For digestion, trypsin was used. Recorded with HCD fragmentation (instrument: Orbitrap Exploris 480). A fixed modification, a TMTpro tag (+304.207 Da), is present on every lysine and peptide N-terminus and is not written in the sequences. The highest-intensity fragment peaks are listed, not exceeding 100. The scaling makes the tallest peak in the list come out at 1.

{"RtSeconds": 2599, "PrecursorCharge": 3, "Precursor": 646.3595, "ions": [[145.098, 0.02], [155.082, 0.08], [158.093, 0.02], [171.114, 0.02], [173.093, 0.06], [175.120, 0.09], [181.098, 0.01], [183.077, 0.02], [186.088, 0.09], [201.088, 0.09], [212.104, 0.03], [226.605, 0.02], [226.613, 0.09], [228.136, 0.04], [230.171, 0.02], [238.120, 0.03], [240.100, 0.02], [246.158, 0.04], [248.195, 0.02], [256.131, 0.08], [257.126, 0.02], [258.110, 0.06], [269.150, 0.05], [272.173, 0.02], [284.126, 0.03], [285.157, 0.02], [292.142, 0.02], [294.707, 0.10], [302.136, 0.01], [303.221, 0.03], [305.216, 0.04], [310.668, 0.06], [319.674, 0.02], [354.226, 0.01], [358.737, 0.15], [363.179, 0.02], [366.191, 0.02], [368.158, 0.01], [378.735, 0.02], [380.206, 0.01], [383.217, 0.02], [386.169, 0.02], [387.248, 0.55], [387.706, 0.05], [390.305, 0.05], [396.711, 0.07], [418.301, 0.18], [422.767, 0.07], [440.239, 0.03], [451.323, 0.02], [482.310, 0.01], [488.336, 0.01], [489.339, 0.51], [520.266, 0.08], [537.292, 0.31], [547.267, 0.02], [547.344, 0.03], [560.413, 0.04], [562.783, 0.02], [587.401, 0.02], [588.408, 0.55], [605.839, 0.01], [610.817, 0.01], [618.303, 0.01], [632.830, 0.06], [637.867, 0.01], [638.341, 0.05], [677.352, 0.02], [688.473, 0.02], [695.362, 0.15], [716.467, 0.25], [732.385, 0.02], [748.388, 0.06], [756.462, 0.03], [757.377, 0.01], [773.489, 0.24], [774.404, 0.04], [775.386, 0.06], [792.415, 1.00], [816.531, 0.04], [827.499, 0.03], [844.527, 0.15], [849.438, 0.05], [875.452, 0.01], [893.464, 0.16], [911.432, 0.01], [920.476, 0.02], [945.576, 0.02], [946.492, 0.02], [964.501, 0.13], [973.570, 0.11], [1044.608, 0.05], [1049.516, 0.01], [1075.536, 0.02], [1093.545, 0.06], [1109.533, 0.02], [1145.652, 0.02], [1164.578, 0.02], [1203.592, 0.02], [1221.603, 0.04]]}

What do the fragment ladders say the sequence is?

The precursor m/z of 646.3595 at charge 3+ translates to a neutral mass of 1936.057 Da.

For the y series, read from the C-terminus and start from water plus a proton (19.018):
y1 175.120: +156.102 = R
y2 246.158: +71.038 = A
y3 383.217: +137.059 = H
y4 440.239: +57.022 = G
y5 537.292: +97.053 = P
y6 638.341: +101.049 = T
y7 695.362: +57.021 = G
y8 792.415: +97.053 = P
y9 893.464: +101.049 = T
y10 964.501: +71.037 = A
y11 1093.545: +129.044 = E
y12 1164.578: +71.033 = A
y13 1221.603: +57.025 = G
The gap from the last y ion to the whole peptide (MH+) is 715.46, which corresponds to a gap of unknown composition

Reading the b ions from the N-terminus, with a proton (1.007) as the start:
b1 418.301: +417.294 = L/I with the terminal +304.21
b2 489.339: +71.038 = A
b3 588.408: +99.069 = V
b4 716.467: +128.059 = Q
b5 773.489: +57.022 = G
b6 844.527: +71.038 = A
b7 973.570: +129.043 = E
b8 1044.608: +71.038 = A
b9 1145.652: +101.044 = T

Record: peptide IAVQGAEATPGTPGHAR, matched; mass 1936.045 Da, calculated. Telling L from I takes more than these masses.

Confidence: secure
Identified fragments: 792.415 y8; 588.408 b3; 489.339 b2; 537.292 y5; 716.467 b4; 773.489 b5; 418.301 b1; 893.464 y9; 695.362 y7; 844.527 b6; 964.501 y10; 973.570 b7; 186.088 QG internal; 175.120 y1; 201.088 AE internal; 155.082 PG internal; 520.266 y5-NH3; 256.131 TPG internal; 396.711 y8++; 173.093 AT internal; 1093.545 y11; 310.668 y6-H2O++; 775.386 y8-NH3; 258.110 GAE internal; 387.706 y8-H2O++; 390.305 a1; 638.341 y6; 269.150 y5++; 1044.608 b8; 560.413 a3; 305.216 cleaved tag; 228.136 VQ internal; 1221.603 y13; 816.531 a6; 774.404 y8-H2O; 246.158 y2; 284.126 EAT-H2O internal; 440.239 y4; 827.499 b6-NH3; 238.120 TPG-H2O internal; 756.462 b5-NH3; 363.179 PGHA internal; 688.473 a4; 292.142 PGH internal; 257.126 QGA internal; 946.492 y10-H2O; 158.093 y1-NH3; 1075.536 y11-H2O; 386.169 QGAE internal; 547.267 PGTPGH internal; 677.352 y7-H2O; 285.157 VQG internal; 945.576 a7; 183.077 AE-H2O internal; 366.191 y3-NH3; 319.674 y6++; 240.100 GAE-H2O internal; 1145.652 b9; 383.217 y3; 145.098 AT-CO internal; 171.114 AV internal; 1164.578 y12; 1203.592 y13-H2O; 302.136 EAT internal; 875.452 y9-H2O